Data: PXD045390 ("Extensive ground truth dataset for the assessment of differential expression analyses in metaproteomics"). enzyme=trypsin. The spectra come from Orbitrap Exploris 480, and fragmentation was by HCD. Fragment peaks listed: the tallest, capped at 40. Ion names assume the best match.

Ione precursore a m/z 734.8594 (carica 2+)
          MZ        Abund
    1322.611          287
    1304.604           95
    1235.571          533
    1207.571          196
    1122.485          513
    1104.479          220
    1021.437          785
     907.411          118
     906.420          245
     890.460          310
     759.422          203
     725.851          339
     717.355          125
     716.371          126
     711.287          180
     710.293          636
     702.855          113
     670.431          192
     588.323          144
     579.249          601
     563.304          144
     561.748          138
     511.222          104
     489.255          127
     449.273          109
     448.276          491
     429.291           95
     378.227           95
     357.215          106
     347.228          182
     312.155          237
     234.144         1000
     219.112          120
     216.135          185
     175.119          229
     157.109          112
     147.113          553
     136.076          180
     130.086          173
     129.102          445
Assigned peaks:
ion	m/z
y1-H2O	129.102
y1-NH3	130.086
imm(Y)	136.076
y1	147.113
y2-H2O	216.135
y2	234.144
internal-PVD	312.155
y3	347.228
y4	448.276
b9++	511.222
b10++	561.748
y5	563.304
b5	579.249
b6	710.293
p-H2O++	725.851
y7	759.422
y8	890.460
b8	906.420
b9	1021.437
b10-H2O	1104.479
b10	1122.485
a11	1207.571
b11	1235.571
b12-H2O	1304.604
b12	1322.611
Candidate: RYSGDMPVDTLSK
Conf.: very high
PTMs: none
Calculated mass: 1467.7028 Da
Error: +1.0 ppm
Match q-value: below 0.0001
Neutral mass: 1467.704 Da
Order not fixed by the main ion series: R1-D5, P7-V8